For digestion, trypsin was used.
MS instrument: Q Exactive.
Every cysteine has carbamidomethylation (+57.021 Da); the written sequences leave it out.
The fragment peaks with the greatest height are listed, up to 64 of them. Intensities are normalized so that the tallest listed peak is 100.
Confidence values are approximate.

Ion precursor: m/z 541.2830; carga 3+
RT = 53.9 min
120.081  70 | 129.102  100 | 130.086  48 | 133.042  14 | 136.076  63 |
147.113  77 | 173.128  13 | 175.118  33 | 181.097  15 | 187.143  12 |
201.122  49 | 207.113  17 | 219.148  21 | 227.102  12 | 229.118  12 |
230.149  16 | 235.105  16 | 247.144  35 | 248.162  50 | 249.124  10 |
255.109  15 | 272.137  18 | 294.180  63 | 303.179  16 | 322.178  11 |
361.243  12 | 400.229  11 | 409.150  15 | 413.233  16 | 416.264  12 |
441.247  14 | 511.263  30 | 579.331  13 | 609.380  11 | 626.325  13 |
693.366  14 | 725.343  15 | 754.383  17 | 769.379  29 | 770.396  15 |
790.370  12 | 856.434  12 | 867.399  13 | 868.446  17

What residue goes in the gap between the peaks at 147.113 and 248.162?
Difference 101.049, in line with threonine (T) (residue mass 101.048).

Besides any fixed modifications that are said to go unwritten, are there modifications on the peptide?
None to report.

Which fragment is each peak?
immonium F at 120.081, y1-H2O at 129.102, y1-NH3 at 130.086, immonium C(cam) at 133.042, y1 at 147.113, y2-H2O at 230.149, y2 at 248.162, b2-NH3 at 255.109, b2 at 272.137, y3 at 361.243, b3 at 400.229, int(CTF) at 409.150, b5 at 626.325, b6 at 754.383, y6 at 769.379, y7 at 868.446

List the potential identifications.
DRKPEQVCTFITK [secure, 99%]

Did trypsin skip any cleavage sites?
Missed cleavage count: 1; located after R2.

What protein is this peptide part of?
Dipeptidyl peptidase 4 (Dpp4, P14740), residues 388 to 400.